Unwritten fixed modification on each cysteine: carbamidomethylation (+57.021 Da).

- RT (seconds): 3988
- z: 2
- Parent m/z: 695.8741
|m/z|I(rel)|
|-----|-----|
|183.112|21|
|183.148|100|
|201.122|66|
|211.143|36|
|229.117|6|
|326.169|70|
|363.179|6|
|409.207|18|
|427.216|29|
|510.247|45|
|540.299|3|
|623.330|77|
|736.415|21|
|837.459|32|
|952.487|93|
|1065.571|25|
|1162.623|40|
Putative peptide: EVPLN(deam)TIIFMGR (almost certain)
PTMs: deamidation on N5
Chemical formula: C63H103N15O18S
Theoretical neutral mass: 1389.7326 Da
Share of listed intensity explained: 94%
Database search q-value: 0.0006
Marked peaks: 183.148 = internal PL-CO | 201.122 = a_2 | 211.143 = internal PL | 229.117 = b_2 | 326.169 = b_3 | 363.179 = y_3 | 427.216 = internal PLN(deam)T | 510.247 = y_4 | 540.299 = internal PLN(deam)TI | 623.330 = y_5 | 736.415 = y_6 | 837.459 = y_7 | 952.487 = y_8 | 1065.571 = y_9 | 1162.623 = y_10

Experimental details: Source organism: Homo sapiens. Sample conditions: material: dental calculus. Digestion enzyme: trypsin. Measured on Q Exactive.